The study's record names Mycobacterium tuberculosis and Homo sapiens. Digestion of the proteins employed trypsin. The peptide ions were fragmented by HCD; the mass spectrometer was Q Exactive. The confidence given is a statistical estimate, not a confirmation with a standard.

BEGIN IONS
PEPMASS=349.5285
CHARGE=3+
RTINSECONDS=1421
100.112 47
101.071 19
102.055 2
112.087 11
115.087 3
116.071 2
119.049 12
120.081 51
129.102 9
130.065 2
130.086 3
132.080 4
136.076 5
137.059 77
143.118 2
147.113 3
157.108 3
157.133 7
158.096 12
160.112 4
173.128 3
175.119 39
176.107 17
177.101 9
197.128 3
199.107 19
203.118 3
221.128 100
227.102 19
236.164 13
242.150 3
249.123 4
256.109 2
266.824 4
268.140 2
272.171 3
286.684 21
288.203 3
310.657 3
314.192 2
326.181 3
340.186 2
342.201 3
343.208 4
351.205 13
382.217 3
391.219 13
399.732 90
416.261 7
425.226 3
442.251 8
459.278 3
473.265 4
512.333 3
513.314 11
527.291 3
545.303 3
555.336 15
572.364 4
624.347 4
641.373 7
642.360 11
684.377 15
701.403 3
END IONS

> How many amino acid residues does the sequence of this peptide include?
Residues: 8.

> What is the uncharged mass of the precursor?
Mass (neutral) 1045.564 Da, computed as (m/z − 1.00728) × 3.

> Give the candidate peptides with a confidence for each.
TFPEIQRR (prob. 0.99)

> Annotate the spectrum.
175.119 y1
459.278 y3
572.364 y4
286.684 y4^2
701.403 y5
351.205 y5^2
399.732 y6^2
266.824 y6^3
473.265 y7^2
249.123 b2
157.108 y1-18
314.192 y2-17
442.251 y3-17
555.336 y4-17
684.377 y5-17
342.201 y5-18^2
391.219 y6-17^2
221.128 a2
199.107 internal PE-28
227.102 internal PE
242.150 internal IQ
340.186 internal PEI
527.291 internal EIQR
624.347 internal PEIQR
101.071 imm. Q
102.055 imm. E
112.087 imm. R-17
120.081 imm. F